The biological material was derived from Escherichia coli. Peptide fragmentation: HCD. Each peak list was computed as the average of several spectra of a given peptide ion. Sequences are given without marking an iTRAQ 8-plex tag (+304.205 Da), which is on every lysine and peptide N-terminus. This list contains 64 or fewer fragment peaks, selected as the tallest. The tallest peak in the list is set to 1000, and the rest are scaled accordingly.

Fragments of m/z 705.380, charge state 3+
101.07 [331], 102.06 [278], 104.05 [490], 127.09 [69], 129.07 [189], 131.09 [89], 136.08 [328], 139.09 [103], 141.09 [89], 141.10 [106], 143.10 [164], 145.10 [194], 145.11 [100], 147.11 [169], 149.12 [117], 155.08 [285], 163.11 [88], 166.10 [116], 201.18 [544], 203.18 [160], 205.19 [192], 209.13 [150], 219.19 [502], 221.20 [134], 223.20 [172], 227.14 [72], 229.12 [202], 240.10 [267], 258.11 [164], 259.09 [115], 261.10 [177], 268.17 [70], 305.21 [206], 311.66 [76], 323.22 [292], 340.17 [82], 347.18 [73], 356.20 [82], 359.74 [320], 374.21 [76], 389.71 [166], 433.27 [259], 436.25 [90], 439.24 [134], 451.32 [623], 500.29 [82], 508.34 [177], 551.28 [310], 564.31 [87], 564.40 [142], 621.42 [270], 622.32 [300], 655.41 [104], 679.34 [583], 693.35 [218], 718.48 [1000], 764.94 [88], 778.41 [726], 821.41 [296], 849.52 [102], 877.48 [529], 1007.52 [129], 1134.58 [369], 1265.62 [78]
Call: QMDVVEQMMPGLK - high
Mods: only the fixed ones
Explained intensity: 45%
Bond coverage: 11 of 12
Protein match: Soluble lytic murein transglycosylase (slt, P0AGC3)
Organism: Escherichia coli
Interpreted peaks:
- 101.07: Q immonium
- 102.06: E immonium
- 104.05: M immonium
- 268.17: int. PGL
- 305.21: whole tag
- 359.74: y4^2
- 433.27: b1
- 451.32: y1
- 564.31: b2
- 564.40: y2
- 621.42: y3
- 679.34: b3
- 718.48: y4
- 778.41: b4
- 849.52: y5
- 877.48: b5
- 1134.58: b7
- 1265.62: b8